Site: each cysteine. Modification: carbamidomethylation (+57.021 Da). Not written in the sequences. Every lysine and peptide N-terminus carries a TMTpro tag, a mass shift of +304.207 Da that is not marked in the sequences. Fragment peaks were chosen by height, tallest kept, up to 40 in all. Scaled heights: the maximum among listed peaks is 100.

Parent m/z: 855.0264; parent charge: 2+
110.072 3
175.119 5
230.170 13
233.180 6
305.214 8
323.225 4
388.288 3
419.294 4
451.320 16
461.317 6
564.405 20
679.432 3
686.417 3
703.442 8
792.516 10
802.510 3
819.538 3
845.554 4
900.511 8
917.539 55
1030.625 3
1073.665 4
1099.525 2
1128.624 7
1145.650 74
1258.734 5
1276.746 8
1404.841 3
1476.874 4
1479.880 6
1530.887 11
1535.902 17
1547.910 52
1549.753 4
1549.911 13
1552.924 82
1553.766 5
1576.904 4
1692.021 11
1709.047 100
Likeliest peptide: RLEVDIDIK (confidence 99%)
Backbone bonds with an ion: 7 of 8; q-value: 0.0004
Explained peaks: intact tag (305.214), y1+ (451.320), b1+ (461.317), y2+ (564.405), y3+ (679.432), b3-NH3+ (686.417), b3+ (703.442), y4+ (792.516), b4+ (802.510), b5-NH3+ (900.511), b5+ (917.539), b6+ (1030.625), b7-NH3+ (1128.624), b7+ (1145.650), b8+ (1258.734), prec+ (1709.047)

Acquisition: Source species: Homo sapiens. The protease here was trypsin. The instrument in this experiment was Q Exactive HF-X. Fragment m/z values are singly charged equivalents where a charge could be assigned, and as recorded otherwise.